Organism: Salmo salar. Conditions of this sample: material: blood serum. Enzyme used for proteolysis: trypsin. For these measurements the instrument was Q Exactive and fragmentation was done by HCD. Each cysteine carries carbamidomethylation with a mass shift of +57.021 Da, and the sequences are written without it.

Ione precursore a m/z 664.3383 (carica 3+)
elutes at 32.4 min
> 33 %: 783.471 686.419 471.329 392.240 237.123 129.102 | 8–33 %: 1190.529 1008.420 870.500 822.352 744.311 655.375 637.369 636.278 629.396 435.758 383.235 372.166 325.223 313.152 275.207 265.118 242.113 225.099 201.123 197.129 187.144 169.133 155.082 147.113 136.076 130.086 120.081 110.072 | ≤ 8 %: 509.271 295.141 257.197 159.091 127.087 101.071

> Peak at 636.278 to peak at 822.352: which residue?
The peaks are 186.074 apart, matching tryptophan (W) with residue mass 186.079.

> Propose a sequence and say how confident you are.
TYFSHWADLSPGSAPVKK
Probability correct: 99%

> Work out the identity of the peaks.
110.072 [imm H], 120.081 [imm F], 127.087 [internal PG-CO], 129.102 [y1-H2O], 130.086 [y1-NH3], 136.076 [imm Y], 147.113 [y1], 155.082 [internal PG], 159.091 [imm W], 169.133 [internal PV-CO], 197.129 [internal PV], 201.123 [internal LS], 225.099 [internal SH], 237.123 [a2], 242.113 [internal SPG], 257.197 [y2-H2O], 265.118 [b2], 275.207 [y2], 313.152 [internal PGSA], 325.223 [internal PVK], 372.166 [internal FSH], 383.235 [y8-H2O^2], 392.240 [y8^2], 435.758 [y9^2], 471.329 [y4], 509.271 [internal PGSAPV], 629.396 [y6], 636.278 [b5], 686.419 [y7], 783.471 [y8], 822.352 [b6], 870.500 [y9], 1008.420 [b8], 1190.529 [b10-H2O]

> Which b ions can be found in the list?
b2, b5, b6 and b8.

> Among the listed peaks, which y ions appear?
y1, y2, y4, y6, y7, y8 and y9.

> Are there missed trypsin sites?
1 found, after K17.

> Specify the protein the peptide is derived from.
Hemoglobin subunit alpha (hba, P11251), residues 42 to 59 (other genes whose proteins hold it: 3).